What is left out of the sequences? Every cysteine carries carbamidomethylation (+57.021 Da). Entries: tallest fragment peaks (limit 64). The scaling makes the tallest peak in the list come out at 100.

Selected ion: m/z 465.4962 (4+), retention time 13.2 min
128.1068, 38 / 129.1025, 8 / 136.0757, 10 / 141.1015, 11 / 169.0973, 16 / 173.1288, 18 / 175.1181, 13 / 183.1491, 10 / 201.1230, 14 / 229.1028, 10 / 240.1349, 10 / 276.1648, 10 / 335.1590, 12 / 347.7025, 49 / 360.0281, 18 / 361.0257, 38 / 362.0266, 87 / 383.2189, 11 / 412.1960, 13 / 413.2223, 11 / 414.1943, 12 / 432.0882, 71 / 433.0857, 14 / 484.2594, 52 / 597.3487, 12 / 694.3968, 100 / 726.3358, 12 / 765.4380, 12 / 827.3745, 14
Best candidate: VTGPYRHDPAAPIAHTR [near certain]
Calculated mass: 1857.9598 Da
Error: -2.2 ppm
Bond coverage: 8 of 16
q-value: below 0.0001
Protein match: 5-methylcytosine-specific restriction enzyme MRR (CCNA_00658, A0A0H3C4A5)
Protein positions: 95-111
Taxon: Caulobacter vibrioides
Precursor neutral mass: 1857.956 Da
Identified fragments:
128.1068, 38 <?> / 129.1025, 8 <?> / 136.0757, 10 <imm Y> / 141.1015, 11 <int(PA-CO)> / 169.0973, 16 <int(PA)> / 173.1288, 18 <a2> / 175.1181, 13 <y1> / 183.1491, 10 <?> / 201.1230, 14 <b2> / 229.1028, 10 <?> / 240.1349, 10 <b3-H2O> / 276.1648, 10 <y2> / 335.1590, 12 <?> / 347.7025, 49 <y6++> / 360.0281, 18 <?> / 361.0257, 38 <?> / 362.0266, 87 <?> / 383.2189, 11 <y7++> / 412.1960, 13 <?> / 413.2223, 11 <y3> / 414.1943, 12 <?> / 432.0882, 71 <?> / 433.0857, 14 <?> / 484.2594, 52 <y4> / 597.3487, 12 <y5> / 694.3968, 100 <y6> / 726.3358, 12 <?> / 765.4380, 12 <y7> / 827.3745, 14 <?>

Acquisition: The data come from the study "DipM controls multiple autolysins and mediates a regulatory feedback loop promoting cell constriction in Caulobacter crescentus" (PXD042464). The sample material stems from Caulobacter vibrioides. Recorded for this sample: strain: NA1000 derivative; material: cells; extract: anti-FLAG co-immunoprecipitation after formaldehyde crosslinking. Digestion enzyme: trypsin. Fragmentation: HCD; instrument: Q Exactive Plus.